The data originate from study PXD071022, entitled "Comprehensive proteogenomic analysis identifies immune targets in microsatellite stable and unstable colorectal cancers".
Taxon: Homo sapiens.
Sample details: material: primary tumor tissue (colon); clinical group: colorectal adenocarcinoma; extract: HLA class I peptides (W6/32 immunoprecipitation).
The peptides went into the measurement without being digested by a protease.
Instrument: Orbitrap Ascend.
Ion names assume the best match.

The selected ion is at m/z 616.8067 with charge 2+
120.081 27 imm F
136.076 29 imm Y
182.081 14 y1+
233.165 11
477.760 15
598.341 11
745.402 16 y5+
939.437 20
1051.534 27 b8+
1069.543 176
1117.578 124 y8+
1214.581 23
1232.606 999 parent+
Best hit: DSERFFIRY, firm
Mods: none; Theoretical neutral mass: 1231.5986 Da; Precursor error: +0.2 ppm; Bonds covered: 3 of 8; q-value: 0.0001; Source protein: Tubulin-specific chaperone cofactor E-like protein (TBCEL, Q5QJ74); Taxon: Homo sapiens; Measured neutral mass: 1231.599 Da; Order not shown by the fragments: S2-R4, F5-R8